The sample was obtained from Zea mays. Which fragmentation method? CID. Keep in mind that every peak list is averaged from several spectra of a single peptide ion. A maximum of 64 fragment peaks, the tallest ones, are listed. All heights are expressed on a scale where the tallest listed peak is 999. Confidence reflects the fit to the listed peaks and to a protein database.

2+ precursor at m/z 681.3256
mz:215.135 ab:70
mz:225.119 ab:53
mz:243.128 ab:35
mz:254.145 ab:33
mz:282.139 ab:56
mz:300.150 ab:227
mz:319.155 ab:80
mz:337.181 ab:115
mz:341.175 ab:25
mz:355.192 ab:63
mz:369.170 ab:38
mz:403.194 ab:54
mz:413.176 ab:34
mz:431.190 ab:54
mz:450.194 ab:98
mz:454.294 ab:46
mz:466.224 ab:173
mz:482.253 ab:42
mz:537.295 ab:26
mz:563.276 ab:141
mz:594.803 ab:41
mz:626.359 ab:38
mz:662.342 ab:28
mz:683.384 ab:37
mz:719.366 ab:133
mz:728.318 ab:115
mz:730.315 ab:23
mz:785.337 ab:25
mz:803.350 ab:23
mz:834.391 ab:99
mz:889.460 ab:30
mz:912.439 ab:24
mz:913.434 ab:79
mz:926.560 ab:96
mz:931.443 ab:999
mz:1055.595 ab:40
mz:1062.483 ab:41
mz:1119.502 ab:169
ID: ELGMPDGVLMN[Deamidated]GK, 99%
Share of listed intensity explained: 78%; Order taken from the database: E1-L2, N11-K13
Fragment ions: a2 = 215.135, b2-H2O = 225.119, b2 = 243.128, b3-H2O = 282.139, b3 = 300.150, y3 = 319.155, PDGV internal = 369.170, a4 = 403.194, b4-H2O = 413.176, b4 = 431.190, y4 = 450.194, y9^2 = 466.224, PDGVL internal = 482.253, y5 = 563.276, y6 = 662.342, y7 = 719.366, y8 = 834.391, b9 = 912.439, y9-H2O = 913.434, y9 = 931.443, y10 = 1062.483, y11 = 1119.502